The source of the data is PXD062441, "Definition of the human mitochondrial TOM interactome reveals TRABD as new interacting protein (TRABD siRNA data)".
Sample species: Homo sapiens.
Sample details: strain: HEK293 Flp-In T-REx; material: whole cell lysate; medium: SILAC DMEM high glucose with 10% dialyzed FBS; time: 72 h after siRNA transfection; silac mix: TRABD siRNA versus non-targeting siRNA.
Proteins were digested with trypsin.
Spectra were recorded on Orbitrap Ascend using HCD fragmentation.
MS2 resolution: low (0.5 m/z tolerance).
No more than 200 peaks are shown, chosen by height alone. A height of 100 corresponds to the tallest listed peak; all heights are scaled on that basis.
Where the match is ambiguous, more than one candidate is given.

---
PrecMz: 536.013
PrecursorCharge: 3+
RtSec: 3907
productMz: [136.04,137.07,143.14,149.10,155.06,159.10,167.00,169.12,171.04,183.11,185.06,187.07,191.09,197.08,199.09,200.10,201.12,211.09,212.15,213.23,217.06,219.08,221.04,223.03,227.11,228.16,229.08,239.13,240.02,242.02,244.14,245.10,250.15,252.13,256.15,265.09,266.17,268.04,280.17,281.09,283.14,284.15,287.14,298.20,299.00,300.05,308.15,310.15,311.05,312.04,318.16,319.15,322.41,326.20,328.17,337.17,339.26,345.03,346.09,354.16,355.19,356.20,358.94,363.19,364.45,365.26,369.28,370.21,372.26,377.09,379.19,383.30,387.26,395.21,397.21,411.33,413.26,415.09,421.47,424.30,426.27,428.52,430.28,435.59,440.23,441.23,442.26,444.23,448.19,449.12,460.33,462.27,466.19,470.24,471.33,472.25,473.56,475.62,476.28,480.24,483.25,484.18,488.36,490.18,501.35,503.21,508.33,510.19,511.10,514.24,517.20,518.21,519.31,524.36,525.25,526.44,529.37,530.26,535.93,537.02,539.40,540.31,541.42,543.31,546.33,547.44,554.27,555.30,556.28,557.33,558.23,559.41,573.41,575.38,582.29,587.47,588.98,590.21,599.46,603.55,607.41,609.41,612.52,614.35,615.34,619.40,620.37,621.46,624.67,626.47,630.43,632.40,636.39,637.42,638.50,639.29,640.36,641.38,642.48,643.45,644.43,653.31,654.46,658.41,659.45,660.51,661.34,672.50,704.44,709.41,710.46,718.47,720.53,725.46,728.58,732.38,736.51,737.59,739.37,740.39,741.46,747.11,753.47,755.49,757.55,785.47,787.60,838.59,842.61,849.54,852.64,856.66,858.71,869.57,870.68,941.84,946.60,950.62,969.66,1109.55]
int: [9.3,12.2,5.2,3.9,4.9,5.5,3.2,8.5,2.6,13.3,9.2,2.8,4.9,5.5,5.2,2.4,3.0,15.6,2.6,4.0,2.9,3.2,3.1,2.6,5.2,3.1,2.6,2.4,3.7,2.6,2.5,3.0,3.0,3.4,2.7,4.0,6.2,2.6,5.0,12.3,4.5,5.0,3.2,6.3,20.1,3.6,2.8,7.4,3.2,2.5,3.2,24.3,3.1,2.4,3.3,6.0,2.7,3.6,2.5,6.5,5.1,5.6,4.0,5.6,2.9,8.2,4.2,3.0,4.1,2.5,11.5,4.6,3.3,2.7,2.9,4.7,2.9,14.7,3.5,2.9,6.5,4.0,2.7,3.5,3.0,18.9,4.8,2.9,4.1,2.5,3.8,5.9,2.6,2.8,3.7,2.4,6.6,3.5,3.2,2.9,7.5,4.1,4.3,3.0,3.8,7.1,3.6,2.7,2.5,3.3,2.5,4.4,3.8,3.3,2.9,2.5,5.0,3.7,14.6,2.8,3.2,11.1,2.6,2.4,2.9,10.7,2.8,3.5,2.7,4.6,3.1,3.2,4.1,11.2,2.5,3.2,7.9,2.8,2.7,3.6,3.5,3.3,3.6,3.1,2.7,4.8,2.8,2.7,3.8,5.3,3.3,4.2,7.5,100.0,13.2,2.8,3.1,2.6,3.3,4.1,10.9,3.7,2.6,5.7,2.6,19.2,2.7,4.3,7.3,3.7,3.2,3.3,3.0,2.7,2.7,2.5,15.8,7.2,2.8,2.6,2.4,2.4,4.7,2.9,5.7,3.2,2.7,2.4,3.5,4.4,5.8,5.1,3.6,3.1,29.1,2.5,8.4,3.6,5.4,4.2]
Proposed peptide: LK[+8.0142]LPSIPLVPVSAQK[+8.0142]
Posterior probability: 99%
Mods: a heavy SILAC label on K2 and a heavy SILAC label on K15
Elemental formula: C63[13C]12H132N14[15N]4O19
Monoisotopic mass: 1605.0200 Da
Matched intensity: 29%
Cleavages seen: 7 of 14
Source protein: Mitochondrial import receptor subunit TOM34 (TOMM34, Q15785)
Organism: Homo sapiens
Neutral mass: 1605.017 Da
Order not fixed by the main ion series: L1-S5, S12-K15
Peak identities: 137.07 = y1-18 | 319.15 = y6(2+) | 379.19 = b7(2+) | 441.23 = y4 | 442.26 = y4 iso1 | 540.31 = y5 | 541.42 = y5 iso1 | 547.44 = b5 | 637.42 = y6 | 638.50 = y6 iso1 | 660.51 = b6 | 661.34 = b6 iso1 | 736.51 = y7 | 737.59 = y7 iso1 | 757.55 = b7 | 849.54 = y8 | 870.68 = b8 | 946.60 = y9 | 969.66 = b9